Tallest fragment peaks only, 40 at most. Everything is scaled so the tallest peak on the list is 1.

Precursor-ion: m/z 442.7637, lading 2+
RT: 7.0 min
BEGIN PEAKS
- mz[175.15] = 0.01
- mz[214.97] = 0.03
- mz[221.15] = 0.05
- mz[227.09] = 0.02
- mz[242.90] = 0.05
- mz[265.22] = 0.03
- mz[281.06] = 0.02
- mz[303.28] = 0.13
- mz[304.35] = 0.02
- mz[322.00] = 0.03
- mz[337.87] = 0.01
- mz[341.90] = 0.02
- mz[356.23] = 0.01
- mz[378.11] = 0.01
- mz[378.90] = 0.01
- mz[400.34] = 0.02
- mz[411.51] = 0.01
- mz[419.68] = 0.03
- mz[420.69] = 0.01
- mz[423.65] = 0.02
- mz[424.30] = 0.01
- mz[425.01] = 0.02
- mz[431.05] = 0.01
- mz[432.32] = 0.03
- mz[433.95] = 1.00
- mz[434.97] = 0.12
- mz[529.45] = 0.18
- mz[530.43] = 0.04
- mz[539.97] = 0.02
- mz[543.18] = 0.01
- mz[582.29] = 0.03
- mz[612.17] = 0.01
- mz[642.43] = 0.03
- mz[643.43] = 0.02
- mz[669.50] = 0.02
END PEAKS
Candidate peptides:
1) EIIPEKR [confident]
Modified residues: none; Elemental formula: C39H69N11O12; Precursor mass error: +0.1 ppm; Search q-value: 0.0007; Protein: Citrate synthase (LEL_09272, A0A168D0X9); Observed mass: 883.513 Da; Residues whose order the peaks leave open: E1-I2, K6-R7
Fragment assignments: 265.22: y4++, 303.28: y2+, 322.00: y5++, 432.32: y3+, 433.95: p-H2O++, 529.45: y4+, 530.43: y4+ iso1, 582.29: b5+, 642.43: y5+, 643.43: y5+ iso1

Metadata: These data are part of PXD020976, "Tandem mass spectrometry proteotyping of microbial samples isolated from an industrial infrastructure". The proteins had been digested by trypsin. Data were collected on LTQ Orbitrap. Fragments were measured at unit resolution, so match them within 0.5 m/z.